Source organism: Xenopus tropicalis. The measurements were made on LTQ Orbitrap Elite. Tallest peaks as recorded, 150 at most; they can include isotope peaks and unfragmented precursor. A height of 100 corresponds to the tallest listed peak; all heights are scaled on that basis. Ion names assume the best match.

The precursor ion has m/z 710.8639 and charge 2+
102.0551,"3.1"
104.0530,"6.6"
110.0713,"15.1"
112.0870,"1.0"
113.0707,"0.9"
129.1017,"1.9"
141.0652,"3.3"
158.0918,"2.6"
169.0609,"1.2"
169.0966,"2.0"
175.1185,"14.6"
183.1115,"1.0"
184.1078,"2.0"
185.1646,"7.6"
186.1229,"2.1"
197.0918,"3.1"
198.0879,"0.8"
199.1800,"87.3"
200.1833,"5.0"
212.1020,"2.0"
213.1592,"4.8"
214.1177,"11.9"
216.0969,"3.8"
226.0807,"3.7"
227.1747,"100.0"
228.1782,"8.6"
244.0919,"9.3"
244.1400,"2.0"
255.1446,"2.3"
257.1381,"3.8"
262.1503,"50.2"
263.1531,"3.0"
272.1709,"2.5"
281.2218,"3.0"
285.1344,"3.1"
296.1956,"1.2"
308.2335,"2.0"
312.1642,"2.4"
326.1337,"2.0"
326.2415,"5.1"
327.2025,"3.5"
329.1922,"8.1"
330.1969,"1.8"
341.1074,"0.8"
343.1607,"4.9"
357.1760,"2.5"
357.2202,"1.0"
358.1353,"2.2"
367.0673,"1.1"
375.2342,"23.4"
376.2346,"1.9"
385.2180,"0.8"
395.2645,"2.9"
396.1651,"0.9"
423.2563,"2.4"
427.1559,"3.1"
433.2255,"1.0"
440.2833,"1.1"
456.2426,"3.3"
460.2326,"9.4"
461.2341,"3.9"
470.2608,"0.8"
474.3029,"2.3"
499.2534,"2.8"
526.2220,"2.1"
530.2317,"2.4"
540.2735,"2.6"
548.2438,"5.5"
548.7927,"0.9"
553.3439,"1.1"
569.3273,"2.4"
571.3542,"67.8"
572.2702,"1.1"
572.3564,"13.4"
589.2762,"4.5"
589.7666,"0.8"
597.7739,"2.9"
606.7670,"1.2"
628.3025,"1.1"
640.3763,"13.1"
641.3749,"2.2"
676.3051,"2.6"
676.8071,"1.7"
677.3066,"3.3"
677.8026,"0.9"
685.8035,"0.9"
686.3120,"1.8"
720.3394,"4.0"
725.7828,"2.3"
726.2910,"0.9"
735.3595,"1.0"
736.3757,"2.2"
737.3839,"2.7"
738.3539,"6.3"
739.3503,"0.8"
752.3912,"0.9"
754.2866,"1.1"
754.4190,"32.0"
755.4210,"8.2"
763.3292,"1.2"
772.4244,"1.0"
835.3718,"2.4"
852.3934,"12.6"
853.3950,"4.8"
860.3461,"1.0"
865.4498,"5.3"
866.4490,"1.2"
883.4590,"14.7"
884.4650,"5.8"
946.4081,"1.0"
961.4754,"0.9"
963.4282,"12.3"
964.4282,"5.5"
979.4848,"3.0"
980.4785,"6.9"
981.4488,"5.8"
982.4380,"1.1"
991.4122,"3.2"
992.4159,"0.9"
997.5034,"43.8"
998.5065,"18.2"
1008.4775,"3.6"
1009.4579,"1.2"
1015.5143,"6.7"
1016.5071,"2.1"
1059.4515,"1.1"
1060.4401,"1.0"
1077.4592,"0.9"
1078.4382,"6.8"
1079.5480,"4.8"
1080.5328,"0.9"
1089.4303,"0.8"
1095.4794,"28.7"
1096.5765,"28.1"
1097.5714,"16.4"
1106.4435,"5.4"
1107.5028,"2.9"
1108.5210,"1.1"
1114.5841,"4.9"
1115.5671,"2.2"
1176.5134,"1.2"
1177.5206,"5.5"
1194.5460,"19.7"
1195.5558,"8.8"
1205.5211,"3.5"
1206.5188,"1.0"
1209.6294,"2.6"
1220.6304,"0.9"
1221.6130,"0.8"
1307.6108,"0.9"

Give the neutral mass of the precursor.
By the relation M = (m/z − 1.00728) × 2, M is 1419.713 Da.

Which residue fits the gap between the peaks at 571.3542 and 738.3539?
The observed gap, 166.9997, agrees with the residue mass of serine (S) with phosphorylation, 166.9984.

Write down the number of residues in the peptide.
The peptide is 12 residues long.

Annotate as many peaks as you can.
y1 175.1185, y2 262.1503, y3 375.2342, y4 474.3029, y5 571.3542, y6 738.3539, y7 852.3934, y9 1095.4794, y9^2+ 548.2438, y10 1194.5460, y10^2+ 597.7739, b2 227.1747, b3 326.2415, b4 440.2833, b5 569.3273, y1-NH3 158.0918, y2-H2O 244.1400, y3-H2O 357.2202, y5-H2O 553.3439, y6-H3PO4 640.3763, y6-H2O 720.3394, y7-H3PO4 754.4190, y7-NH3 835.3718, y8-H3PO4 883.4590, y8-H2O 963.4282, y9-H3PO4 997.5034, y9-H2O 1077.4592, y9-H3PO4^2+ 499.2534, y10-H3PO4 1096.5765, y10-NH3 1177.5206, y10-H3PO4^2+ 548.7927, b3-H2O 308.2335, b4-NH3 423.2563, b7-H3PO4 752.3912, a2 199.1800, internal LV-CO 185.1646, internal VN-CO 186.1229, internal LV 213.1592, internal VN 214.1177, internal NE-CO 216.0969, internal NE-H2O 226.0807, internal NE 244.0919, internal LVN 327.2025, internal VNE 343.1607, internal NEN 358.1353, internal LVNE 456.2426, imm. E 102.0551, imm. R-NH3 112.0870, a2 iso1 200.1833, b2 iso1 228.1782, y2 iso1 263.1531, y3 iso1 376.2346, y5 iso1 572.3564, y6-H3PO4 iso1 641.3749, y6 iso1 739.3503, y7-H3PO4 iso1 755.4210, y7 iso1 853.3950, y8-H3PO4 iso1 884.4650, y8-H2O iso1 964.4282, y9-H3PO4 iso1 998.5065, y10-H3PO4 iso1 1097.5714, y10 iso1 1195.5558

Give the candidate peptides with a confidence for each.
ILVNENS(ph)PVISR
Conf.: high, 99%

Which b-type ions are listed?
b2, b3, b4 and b5.

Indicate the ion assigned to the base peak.
Ion b2 is the peak at m/z 227.1747: the first 2 residues (IL), charge 1+.

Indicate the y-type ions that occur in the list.
y1, y2, y3, y4, y5, y6, y7, y9 and y10.